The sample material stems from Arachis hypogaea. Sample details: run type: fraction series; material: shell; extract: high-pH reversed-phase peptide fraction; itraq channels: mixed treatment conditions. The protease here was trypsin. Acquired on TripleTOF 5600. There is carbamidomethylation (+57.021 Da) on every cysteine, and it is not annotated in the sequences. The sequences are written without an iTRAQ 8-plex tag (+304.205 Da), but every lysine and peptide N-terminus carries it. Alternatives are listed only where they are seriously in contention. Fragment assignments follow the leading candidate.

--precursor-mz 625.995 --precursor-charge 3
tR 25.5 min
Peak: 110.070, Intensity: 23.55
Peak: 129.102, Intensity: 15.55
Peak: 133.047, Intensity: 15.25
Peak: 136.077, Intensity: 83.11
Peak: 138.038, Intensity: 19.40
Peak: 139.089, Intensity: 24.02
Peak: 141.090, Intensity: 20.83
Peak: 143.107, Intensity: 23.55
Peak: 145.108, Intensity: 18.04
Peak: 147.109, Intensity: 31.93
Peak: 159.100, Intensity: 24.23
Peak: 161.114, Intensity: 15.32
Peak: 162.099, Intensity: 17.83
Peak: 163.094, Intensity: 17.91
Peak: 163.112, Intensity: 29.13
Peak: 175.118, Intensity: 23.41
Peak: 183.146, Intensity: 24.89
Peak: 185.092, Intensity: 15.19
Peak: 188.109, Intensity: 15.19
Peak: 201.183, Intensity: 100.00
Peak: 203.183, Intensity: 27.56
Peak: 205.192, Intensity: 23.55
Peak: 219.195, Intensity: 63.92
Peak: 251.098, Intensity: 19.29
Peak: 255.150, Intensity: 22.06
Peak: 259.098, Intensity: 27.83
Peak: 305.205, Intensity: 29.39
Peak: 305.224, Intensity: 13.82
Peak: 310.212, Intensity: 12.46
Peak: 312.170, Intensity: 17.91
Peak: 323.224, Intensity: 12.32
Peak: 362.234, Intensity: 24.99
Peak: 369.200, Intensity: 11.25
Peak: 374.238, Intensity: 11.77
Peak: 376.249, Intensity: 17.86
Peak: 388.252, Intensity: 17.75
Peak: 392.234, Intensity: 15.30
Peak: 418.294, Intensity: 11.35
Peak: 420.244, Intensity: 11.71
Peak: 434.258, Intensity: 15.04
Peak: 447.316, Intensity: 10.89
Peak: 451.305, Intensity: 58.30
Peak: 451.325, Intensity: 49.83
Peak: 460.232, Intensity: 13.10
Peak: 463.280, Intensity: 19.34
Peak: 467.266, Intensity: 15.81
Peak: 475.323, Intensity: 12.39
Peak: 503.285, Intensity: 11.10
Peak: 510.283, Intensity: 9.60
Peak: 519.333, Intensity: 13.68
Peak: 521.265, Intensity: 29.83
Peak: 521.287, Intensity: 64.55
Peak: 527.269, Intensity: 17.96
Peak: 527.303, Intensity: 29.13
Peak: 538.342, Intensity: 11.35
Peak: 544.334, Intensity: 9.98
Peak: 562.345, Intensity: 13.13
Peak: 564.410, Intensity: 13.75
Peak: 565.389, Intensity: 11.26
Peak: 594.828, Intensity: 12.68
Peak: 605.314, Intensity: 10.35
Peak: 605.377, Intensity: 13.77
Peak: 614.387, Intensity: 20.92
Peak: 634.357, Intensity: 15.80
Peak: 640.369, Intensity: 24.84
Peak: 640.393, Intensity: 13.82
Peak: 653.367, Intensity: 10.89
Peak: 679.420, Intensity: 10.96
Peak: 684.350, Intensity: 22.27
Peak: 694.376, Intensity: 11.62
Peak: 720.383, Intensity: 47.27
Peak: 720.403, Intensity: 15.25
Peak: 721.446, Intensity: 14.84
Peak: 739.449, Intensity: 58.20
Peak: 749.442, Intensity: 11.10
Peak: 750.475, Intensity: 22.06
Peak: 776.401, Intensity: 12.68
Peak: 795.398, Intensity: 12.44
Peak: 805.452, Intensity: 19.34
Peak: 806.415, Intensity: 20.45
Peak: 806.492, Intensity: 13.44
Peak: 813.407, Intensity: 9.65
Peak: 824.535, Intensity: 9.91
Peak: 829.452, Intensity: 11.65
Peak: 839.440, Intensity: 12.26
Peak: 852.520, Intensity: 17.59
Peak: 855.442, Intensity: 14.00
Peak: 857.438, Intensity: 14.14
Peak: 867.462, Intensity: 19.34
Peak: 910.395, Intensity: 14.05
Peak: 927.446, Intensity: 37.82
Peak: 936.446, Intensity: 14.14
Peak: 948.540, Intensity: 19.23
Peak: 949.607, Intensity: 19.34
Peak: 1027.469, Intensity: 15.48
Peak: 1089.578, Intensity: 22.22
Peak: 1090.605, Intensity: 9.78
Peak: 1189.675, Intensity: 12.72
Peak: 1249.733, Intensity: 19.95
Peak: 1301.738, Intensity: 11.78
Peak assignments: [(136.08, "imm Y"), (521.29, "b2"), (739.45, "y7"), (927.45, "b5"), (527.30, "y5"), (640.37, "y6"), (175.12, "y1"), (684.35, "b3"), (255.15, "y2-NH3"), (949.61, "y9"), (312.17, "y3-NH3"), (852.52, "y8"), (721.45, "y7-H2O"), (910.40, "b5-NH3"), (310.21, "internal PIV"), (795.40, "b4-NH3"), (503.29, "b2-H2O"), (510.28, "y5-NH3")]
Candidates, best first:
* TDYQDPIVLPTGPR: 99%
PTMs: only the fixed ones | Monoisotopic mass: 1875.0045 Da | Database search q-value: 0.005 | Residues whose order the peaks leave open: T1-D2, Q4-D5, P10-P13